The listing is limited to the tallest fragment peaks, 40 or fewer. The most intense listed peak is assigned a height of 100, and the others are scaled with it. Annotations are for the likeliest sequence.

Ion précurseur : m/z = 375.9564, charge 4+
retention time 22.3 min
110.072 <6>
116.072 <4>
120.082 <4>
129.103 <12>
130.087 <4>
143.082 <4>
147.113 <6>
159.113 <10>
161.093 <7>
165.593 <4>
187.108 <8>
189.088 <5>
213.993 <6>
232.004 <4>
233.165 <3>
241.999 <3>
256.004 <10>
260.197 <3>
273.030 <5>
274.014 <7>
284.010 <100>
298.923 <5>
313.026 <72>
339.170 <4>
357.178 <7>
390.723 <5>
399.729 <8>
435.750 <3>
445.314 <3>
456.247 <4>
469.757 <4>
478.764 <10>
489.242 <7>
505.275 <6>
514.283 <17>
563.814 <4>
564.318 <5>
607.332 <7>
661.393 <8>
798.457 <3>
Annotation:
110.07: immonium H
129.10: y1-H2O
130.09: y1-NH3
147.11: y1
159.11: a2
187.11: b2
260.20: y2
357.18: b4-H2O
390.72: y7-H2O++
399.73: y7++
445.31: y4
456.25: b5-H2O
469.76: y9-H2O++
478.76: y9++
505.28: y10-H2O++
514.28: y10++
563.81: y11++
564.32: y11++ M+1
607.33: y12++
661.39: y6
798.46: y7
Best candidate: VSTSVASAHTDGKIK
Estimated probability: 99%
Runners-up: n/a
Modified residues: none
Formula: C63H109N19O23
Calculated mass: 1499.7944 Da
Intensity explained: 36%
Bonds covered: 10 of 14
Residues whose order the peaks leave open: V1-S2, S7-A8, T10-D11, G12-K13

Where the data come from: Sample source (organism): Homo sapiens. Proteins were proteolysed with trypsin. Fragmentation used: HCD.